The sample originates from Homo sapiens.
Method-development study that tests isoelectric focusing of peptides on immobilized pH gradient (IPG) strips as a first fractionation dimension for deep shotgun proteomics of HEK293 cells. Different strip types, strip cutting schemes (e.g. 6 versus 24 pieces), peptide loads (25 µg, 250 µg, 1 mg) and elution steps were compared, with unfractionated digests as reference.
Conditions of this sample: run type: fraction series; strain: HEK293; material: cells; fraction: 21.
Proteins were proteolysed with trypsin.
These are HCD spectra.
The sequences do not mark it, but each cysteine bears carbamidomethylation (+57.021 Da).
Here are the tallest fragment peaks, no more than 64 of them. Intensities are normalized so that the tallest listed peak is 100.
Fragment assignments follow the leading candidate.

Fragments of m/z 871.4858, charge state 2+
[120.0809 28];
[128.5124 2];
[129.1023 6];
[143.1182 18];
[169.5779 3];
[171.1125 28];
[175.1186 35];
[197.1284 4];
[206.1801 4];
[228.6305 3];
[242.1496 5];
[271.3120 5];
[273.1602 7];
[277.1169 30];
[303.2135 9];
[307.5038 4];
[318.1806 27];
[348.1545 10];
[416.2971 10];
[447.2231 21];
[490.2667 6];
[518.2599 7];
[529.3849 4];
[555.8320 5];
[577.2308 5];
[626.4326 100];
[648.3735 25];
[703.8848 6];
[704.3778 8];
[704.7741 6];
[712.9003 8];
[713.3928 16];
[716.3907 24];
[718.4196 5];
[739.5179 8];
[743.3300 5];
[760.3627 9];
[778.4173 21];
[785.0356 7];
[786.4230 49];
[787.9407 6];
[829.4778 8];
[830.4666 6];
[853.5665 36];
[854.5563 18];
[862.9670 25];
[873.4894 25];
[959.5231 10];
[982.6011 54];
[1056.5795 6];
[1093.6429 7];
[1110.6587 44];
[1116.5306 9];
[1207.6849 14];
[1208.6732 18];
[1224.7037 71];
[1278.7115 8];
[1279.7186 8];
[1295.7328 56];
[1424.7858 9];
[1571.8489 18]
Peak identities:
175.1186  y1
303.2135  y2
416.2971  y3
529.3849  y4
626.4326  y5
739.5179  y6
853.5665  y7
982.6011  y8
1110.6587  y9
555.8320  y9++
1224.7037  y10
1295.7328  y11
648.3735  y11++
1424.7858  y12
712.9003  y12++
1571.8489  y13
786.4230  y13++
171.1125  b2
318.1806  b3
447.2231  b4
518.2599  b5
760.3627  b7
1116.5306  b10
1093.6429  y9-NH3
1207.6849  y10-NH3
1278.7115  y11-NH3
703.8848  y12-H2O++
704.3778  y12-NH3++
743.3300  b7-NH3
143.1182  a2
490.2667  a5
862.9670  p-NH3++
277.1169  int(FQ(+0.98))
348.1545  int(FQ(+0.98)A)
120.0809  imm F
1279.7186  y11-NH3 13C
Interpretation: AVFQ(+0.98)ANQENLPILKR, 99%
Modifications: deamidation on Q4
Chemical formula: C78H128N22O23
Error: +2.7 ppm
Intensity explained: 78%
Cleavages seen: 13 of 14
Protein's organism: Homo sapiens
Neutral mass: 1740.957 Da